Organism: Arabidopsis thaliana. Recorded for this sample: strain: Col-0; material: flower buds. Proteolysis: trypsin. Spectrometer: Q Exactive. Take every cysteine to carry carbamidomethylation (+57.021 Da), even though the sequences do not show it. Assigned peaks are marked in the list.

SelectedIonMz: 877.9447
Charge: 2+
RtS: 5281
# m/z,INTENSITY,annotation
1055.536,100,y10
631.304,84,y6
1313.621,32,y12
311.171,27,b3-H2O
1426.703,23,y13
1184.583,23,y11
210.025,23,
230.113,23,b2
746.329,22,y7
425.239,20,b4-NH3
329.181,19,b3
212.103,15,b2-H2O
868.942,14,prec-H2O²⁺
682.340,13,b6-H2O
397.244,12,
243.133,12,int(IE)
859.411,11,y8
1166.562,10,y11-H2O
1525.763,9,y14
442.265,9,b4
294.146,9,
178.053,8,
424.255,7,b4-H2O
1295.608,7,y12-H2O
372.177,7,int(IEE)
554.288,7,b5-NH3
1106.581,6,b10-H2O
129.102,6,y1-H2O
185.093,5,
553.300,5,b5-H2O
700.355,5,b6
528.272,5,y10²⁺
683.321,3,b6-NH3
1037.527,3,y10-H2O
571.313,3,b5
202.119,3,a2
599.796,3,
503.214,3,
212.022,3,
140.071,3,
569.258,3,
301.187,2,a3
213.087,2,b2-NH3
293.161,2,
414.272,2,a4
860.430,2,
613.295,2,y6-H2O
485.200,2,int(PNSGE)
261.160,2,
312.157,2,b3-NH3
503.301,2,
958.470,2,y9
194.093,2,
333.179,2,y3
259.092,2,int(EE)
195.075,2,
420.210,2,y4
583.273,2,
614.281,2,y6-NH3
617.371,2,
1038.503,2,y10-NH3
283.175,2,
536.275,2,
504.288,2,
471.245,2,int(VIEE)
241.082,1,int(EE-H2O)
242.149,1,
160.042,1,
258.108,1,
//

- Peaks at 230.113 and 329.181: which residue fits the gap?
  Measured gap 99.068 versus residue mass 99.068: a match to valine (V).

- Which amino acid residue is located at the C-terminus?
  Lysine (K).

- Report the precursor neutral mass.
  The expression (m/z − 1.00728) × 2 evaluates to 1753.875 Da.

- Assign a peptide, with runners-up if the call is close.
  QTVIEEPVIDPNSGEK [99%]

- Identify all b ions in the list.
  b2, b3, b4, b5 and b6.

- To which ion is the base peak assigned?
  The ion observed at m/z 1055.536 is y10. It represents the last 10 residues (PVIDPNSGEK), charge 1+.

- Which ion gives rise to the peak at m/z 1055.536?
  The peak at m/z 1055.536 belongs to y10, i.e. the last 10 residues (PVIDPNSGEK), charge 1+.